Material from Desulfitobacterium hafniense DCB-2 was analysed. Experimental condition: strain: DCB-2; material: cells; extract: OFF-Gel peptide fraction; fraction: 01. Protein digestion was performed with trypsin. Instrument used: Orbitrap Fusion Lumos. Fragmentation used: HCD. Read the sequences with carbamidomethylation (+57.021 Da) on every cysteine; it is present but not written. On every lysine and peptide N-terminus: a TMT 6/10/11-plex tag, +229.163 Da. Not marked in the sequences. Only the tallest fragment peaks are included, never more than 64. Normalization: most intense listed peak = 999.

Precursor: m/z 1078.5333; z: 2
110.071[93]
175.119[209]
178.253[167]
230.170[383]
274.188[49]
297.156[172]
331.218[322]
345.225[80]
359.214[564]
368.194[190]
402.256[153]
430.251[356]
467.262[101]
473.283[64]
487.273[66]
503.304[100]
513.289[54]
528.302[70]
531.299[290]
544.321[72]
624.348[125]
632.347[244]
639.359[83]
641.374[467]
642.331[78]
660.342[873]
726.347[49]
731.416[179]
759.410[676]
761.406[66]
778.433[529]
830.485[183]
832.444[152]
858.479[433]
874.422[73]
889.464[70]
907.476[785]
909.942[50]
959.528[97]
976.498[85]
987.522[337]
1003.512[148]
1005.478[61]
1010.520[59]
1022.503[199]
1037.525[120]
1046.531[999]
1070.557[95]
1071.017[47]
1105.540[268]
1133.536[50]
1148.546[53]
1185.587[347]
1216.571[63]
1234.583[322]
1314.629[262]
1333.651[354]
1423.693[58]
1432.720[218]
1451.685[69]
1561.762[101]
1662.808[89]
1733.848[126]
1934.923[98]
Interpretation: EATEVVEM[Oxidation]DEHPAQAVR, probability 0.99
Modified residues: oxidation on M8
Mass error: +4.7 ppm
Backbone bonds with an ion: 16 of 16
Protein match: Phosphate acyltransferase (plsX, B8FRS7)
Residues: 58-74
Measured neutral mass: 2155.052 Da
Peaks accounted for: immonium H 110.07 | y1 175.12 | intact tag 230.17 | y2 274.19 | int(PAQ) 297.16 | a1 331.22 | y3 345.23 | b1 359.21 | int(PAQA) 368.19 | a2 402.26 | b2 430.25 | int(PAQAV) 467.26 | y4 473.28 | a3 503.30 | b3-18 513.29 | b3 531.30 | y5 544.32 | y6-17 624.35 | a4 632.35 | y6 641.37 | b4-18 642.33 | b4 660.34 | a5 731.42 | b5 759.41 | y7-17 761.41 | y7 778.43 | a6 830.49 | b6 858.48 | y8-18 889.46 | y8 907.48 | a7 959.53 | b7 987.52 | y9-17 1005.48 | y9 1022.50 | prec-64^2 1046.53 | b8-64 1070.56 | y10-64 1105.54 | b9-64 1185.59 | y11-64 1234.58 | b10-64 1314.63 | y12-64 1333.65 | y13-64 1432.72 | b11-64 1451.69 | y14-64 1561.76 | y15-64 1662.81 | y16-64 1733.85